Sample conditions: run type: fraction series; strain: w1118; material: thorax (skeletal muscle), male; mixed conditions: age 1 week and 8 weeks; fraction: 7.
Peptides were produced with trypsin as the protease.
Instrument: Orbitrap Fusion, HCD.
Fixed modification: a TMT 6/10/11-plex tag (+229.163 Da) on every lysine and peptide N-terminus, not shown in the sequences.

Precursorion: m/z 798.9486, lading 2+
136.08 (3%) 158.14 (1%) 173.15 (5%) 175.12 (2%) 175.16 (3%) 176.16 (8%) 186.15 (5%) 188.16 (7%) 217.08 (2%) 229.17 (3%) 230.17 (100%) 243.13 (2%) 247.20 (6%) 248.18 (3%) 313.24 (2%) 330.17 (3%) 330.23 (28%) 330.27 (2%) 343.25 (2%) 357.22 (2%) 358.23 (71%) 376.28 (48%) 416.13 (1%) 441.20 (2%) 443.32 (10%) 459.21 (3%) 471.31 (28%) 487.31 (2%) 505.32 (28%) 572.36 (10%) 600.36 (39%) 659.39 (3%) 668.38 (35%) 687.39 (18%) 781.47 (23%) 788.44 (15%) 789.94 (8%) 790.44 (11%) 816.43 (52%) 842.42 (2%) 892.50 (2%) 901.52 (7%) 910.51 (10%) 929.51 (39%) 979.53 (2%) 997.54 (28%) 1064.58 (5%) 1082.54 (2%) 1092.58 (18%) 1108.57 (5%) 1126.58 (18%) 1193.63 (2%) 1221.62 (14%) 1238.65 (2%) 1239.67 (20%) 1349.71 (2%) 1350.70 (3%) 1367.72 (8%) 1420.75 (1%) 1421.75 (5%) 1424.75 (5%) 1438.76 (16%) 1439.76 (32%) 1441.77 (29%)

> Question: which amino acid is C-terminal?
K, that is, lysine.

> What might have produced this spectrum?
QLESELYEK [0.99]

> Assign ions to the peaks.
* 136.08 = imm Y
* 217.08 = internal ES
* 230.17 = tag ion
* 243.13 = internal LE
* 330.17 = internal LES
* 330.23 = a1
* 358.23 = b1
* 376.28 = y1
* 443.32 = a2
* 459.21 = internal LESE
* 471.31 = b2
* 487.31 = y2-H2O
* 505.32 = y2
* 572.36 = a3
* 600.36 = b3
* 659.39 = a4
* 668.38 = y3
* 687.39 = b4
* 781.47 = y4
* 788.44 = a5
* 789.94 = precursor-H2O++
* 790.44 = precursor-NH3++
* 816.43 = b5
* 892.50 = y5-H2O
* 901.52 = a6
* 910.51 = y5
* 929.51 = b6
* 979.53 = y6-H2O
* 997.54 = y6
* 1064.58 = a7
* 1092.58 = b7
* 1108.57 = y7-H2O
* 1126.58 = y7
* 1193.63 = a8
* 1221.62 = b8
* 1239.67 = y8